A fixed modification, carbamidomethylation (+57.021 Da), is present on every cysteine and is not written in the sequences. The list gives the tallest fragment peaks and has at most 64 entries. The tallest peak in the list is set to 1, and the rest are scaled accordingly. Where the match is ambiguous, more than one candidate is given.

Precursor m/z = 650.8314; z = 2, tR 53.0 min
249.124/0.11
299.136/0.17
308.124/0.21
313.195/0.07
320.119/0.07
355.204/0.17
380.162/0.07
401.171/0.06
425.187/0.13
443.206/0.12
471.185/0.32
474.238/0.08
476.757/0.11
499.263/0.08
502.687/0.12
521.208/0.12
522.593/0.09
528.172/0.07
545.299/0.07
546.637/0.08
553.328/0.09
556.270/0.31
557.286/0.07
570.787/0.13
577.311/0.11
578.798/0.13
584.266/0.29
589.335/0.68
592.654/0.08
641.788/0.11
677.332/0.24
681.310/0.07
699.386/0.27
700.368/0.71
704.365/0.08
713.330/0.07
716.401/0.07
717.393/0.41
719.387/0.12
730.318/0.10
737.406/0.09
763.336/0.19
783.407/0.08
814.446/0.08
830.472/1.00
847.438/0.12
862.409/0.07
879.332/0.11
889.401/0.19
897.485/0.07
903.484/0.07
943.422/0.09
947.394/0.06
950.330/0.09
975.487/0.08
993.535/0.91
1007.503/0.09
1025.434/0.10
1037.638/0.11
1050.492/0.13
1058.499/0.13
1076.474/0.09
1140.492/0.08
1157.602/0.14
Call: SGYYIQPTLMK - 99%
Modifications: none
Chemical formula: C60H93N13O17S
Calculated mass: 1299.6533 Da
Matched intensity: 49%
Backbone bonds with an ion: 5 of 10
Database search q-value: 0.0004
Precursor neutral mass: 1299.648 Da
Order not fixed by the main ion series: S1-G2, P7-K11
Ions assigned:
308.12 → b3
471.19 → b4
556.27 → a5
578.80 → y9^2
584.27 → b5
589.34 → y5
699.39 → y6-H2O
700.37 → y6-NH3
717.39 → y6
830.47 → y7
993.54 → y8

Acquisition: The digesting enzyme was trypsin. For these measurements the instrument was timsTOF Pro.